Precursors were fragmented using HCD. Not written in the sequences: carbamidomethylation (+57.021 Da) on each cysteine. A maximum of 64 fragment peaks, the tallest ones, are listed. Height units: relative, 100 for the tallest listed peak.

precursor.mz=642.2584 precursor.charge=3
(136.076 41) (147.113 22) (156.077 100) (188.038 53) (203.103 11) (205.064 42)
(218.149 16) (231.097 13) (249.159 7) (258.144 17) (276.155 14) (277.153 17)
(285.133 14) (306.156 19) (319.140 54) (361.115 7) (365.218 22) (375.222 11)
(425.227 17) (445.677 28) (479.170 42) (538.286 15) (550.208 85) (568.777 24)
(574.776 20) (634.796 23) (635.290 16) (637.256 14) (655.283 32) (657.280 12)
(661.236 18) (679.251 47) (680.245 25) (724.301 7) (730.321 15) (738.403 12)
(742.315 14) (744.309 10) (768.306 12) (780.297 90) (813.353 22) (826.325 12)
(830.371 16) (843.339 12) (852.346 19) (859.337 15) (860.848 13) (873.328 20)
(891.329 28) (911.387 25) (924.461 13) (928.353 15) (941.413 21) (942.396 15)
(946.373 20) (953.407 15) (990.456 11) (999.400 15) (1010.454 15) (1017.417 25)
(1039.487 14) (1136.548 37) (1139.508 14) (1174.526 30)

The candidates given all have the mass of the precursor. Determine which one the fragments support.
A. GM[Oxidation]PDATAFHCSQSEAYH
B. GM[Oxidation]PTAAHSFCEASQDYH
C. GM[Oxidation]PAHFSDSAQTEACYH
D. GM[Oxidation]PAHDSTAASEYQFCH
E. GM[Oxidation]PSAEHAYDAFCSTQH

C, which is GM[Oxidation]PAHFSDSAQTEACYH.

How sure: near certain
Ion assignments: 156.077 is y1 | 319.140 is y2 | 479.170 is y3 | 550.208 is y4 | 679.251 is y5 | 780.297 is y6 | 860.848 is y15^2 | 205.064 is b2 | 657.280 is b6 | 744.309 is b7 | 859.337 is b8 | 946.373 is b9 | 1017.417 is b10 | 661.236 is y5-H2O | 891.329 is y7-NH3 | 445.677 is y7-H2O^2 | 852.346 is y15-NH3^2 | 928.353 is b9-H2O | 953.407 is b10-CH4SO | 999.400 is b10-H2O | 203.103 is int TE-CO | 231.097 is int TE | 285.133 is int HF | 306.156 is int PAH | 361.115 is int EAC | 655.283 is int PAHFSD | 136.076 is Y immonium